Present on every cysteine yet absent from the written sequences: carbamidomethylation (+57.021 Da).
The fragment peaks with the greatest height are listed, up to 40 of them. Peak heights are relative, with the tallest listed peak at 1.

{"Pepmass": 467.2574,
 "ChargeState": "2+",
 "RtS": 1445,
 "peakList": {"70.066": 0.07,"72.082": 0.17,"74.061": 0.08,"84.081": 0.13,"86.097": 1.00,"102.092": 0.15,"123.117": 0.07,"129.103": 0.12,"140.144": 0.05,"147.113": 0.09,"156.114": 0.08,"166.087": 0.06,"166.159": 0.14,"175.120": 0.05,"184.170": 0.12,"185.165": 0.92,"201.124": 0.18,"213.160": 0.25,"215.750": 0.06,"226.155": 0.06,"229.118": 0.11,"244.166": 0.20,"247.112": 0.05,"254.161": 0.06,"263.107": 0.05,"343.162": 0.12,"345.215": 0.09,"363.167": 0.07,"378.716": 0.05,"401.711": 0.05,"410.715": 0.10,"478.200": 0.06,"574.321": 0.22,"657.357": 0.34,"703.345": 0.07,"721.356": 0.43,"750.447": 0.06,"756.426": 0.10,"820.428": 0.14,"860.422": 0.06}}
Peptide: IVM[Oxidation]TQTPK
Match probability: 0.99
Modifications: oxidation on M3
Elemental formula: C40H72N10O13S
Calculated mass: 932.5001 Da
Mass error: +0.2 ppm
Share of listed intensity explained: 76%
Bond coverage: 6 of 7
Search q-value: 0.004
Observed mass: 932.500 Da
Order not fixed by the main ion series: T4-Q5
Assignments:
- 86.097: L/I immonium
- 185.165: a2
- 721.356: y6
- 657.357: y6-CH4SO
- 213.160: b2
- 574.321: y5
- 244.166: y2
- 72.082: V immonium
- 820.428: y7
- 84.081: K-NH3 immonium
- 129.103: y1-H2O
- 756.426: y7-CH4SO
- 410.715: y7²⁺
- 345.215: y3
- 147.113: y1
- 74.061: T immonium
- 70.066: P immonium
- 703.345: y6-H2O
- 478.200: internal-M[Oxidation]TQT
- 226.155: y2-H2O
- 401.711: y7-H2O²⁺
- 247.112: internal-VM[Oxidation]
- 378.716: y7-CH4SO²⁺

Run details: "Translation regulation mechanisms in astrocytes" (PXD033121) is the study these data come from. Species: Mus musculus. Proteolytic enzyme: trypsin. Fragmentation: HCD; instrument: Q Exactive HF.